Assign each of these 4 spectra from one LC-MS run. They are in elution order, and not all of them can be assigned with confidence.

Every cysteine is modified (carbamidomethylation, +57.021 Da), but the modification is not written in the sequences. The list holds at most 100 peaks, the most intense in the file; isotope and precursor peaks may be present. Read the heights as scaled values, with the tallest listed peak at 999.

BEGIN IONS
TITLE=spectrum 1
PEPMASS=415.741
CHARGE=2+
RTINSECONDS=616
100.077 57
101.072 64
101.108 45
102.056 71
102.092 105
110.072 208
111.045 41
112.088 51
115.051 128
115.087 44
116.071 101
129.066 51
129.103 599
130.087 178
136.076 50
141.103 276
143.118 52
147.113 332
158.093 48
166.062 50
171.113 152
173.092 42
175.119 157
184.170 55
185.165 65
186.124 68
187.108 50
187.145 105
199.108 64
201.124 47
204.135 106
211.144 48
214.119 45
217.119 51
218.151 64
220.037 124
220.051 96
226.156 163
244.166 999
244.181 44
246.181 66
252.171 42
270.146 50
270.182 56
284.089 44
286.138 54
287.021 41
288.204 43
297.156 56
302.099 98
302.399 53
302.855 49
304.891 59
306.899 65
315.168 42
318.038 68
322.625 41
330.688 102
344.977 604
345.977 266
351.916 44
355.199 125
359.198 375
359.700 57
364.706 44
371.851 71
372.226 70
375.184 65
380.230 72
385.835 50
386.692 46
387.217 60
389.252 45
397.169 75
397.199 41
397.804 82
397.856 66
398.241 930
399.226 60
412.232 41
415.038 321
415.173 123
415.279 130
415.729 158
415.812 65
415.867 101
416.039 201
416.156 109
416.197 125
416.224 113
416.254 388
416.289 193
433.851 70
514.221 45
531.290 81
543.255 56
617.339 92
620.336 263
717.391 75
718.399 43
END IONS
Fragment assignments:
147.113 y1 +K
389.252 y2 +K(gg)
620.336 y5 +SGS
717.391 y6 +P
359.198 y6++
211.144 b2 +LP
355.199 b4 +SG
129.103 y1-H2O
130.087 y1-NH3
372.226 y2-NH3
270.182 a3
101.108 imm. K
359.700 y6++ iso1
718.399 y6 iso1
Proposed sequence: LPSGSK(gg)K, high, 90%
Chemical formula: C35H63N11O12 | Theoretical neutral mass: 829.4658 Da | Share of listed intensity explained: 19%

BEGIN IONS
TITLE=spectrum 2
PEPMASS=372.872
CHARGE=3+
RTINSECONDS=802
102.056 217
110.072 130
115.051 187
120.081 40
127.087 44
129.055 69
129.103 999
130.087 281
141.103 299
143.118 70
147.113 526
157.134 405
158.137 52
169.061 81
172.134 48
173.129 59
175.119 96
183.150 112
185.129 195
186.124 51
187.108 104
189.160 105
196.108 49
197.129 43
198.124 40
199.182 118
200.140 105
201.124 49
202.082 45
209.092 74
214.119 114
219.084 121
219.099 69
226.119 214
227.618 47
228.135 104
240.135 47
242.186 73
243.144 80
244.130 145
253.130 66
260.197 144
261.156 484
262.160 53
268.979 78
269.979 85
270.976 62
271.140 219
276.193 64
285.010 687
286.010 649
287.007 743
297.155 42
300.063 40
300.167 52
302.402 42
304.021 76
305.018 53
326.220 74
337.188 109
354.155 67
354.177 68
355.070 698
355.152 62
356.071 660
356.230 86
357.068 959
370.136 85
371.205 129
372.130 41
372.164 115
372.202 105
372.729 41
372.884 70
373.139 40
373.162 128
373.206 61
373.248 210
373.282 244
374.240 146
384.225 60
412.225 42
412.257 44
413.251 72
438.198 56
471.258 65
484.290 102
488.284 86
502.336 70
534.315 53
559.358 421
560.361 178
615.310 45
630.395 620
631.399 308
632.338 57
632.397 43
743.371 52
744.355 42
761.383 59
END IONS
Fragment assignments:
147.113 y1 +K
261.156 y2 +N
488.284 y4 +NI
632.338 y6 +GS
761.383 y7 +E
356.230 b2 +LK(gg)
743.371 b6
129.103 y1-H2O
130.087 y1-NH3
243.144 y2-H2O
244.130 y2-NH3
471.258 y4-NH3
615.310 y6-NH3
744.355 y7-NH3
102.056 imm. E
262.160 y2 iso1
Proposed sequence: LK(gg)EGSNINK, high, 90%
Chemical formula: C46H81N15O17 | Theoretical neutral mass: 1115.5935 Da | Share of listed intensity explained: 20%

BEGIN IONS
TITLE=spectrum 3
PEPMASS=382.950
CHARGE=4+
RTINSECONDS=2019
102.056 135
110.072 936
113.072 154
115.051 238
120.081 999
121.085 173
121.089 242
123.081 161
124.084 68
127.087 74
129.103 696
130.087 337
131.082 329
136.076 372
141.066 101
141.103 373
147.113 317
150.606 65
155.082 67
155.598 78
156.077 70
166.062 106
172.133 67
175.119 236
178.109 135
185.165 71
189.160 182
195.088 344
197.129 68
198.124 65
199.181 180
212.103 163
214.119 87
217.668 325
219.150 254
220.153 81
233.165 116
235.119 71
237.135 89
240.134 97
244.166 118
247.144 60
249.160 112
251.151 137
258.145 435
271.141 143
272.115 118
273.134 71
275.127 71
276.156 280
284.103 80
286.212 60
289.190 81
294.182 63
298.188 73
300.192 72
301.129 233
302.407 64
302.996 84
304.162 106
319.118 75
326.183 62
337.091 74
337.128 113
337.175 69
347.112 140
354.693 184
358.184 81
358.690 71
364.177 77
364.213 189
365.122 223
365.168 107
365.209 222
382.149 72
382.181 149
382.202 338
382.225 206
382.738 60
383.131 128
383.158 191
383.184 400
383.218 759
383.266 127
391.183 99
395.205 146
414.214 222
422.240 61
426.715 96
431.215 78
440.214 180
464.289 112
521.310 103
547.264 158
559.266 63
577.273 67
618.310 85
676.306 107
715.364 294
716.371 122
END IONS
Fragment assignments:
147.113 y1 +K
618.310 y5
559.266 b5
715.364 b6 +R
358.184 b6++
129.103 y1-H2O
130.087 y1-NH3
110.072 imm. H
136.076 imm. Y
716.371 b6 iso1
Proposed sequence: SSNNRRVPNGHYK, low, 45%; something unlisted, low, 55%

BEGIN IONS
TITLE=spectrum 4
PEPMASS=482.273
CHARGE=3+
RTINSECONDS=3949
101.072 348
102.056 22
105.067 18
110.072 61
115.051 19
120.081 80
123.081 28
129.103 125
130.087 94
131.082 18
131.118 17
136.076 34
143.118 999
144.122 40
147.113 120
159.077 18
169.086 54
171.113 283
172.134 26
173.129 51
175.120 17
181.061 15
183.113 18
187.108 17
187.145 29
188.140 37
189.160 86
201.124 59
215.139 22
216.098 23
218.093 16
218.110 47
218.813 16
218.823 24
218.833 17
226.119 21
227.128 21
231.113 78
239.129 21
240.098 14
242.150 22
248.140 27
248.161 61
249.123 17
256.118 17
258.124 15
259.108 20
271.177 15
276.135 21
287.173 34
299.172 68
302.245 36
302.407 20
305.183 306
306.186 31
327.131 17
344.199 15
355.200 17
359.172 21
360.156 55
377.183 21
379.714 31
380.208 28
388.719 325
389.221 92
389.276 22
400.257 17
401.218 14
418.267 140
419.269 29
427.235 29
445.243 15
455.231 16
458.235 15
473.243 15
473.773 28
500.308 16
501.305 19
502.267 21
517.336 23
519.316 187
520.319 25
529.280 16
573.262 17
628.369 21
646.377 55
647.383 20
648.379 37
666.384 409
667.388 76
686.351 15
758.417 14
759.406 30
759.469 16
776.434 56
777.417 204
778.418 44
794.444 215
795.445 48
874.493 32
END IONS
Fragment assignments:
147.113 y1 +K
418.267 y4 +SAL
646.377 y6 +DL
759.469 y7 +L
445.243 b4
502.267 b5 +G
686.351 b7 +PS
129.103 y1-H2O
130.087 y1-NH3
400.257 y4-H2O
201.124 y4-NH3++
628.369 y6-H2O
299.172 b3-H2O
427.235 b4-H2O
101.072 imm. Q
419.269 y4 iso1
647.383 y6 iso1
Proposed sequence: TKSQGPSLDLSALK, high, 90%
Chemical formula: C62H109N17O22 | Theoretical neutral mass: 1443.7933 Da | Share of listed intensity explained: 19%

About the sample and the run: The sample comes from Homo sapiens. Conditions of this sample: strain: U2OS; material: cells; treatment: MG132 (proteasome inhibitor); dose: 10 µM; time: 4 h; medium: DMEM with 10% fetal bovine serum; extract: diGly (K-ε-GG) antibody enrichment; fraction: pool P1. Digestion was done with trypsin. Instrument and fragmentation method: Q Exactive, HCD.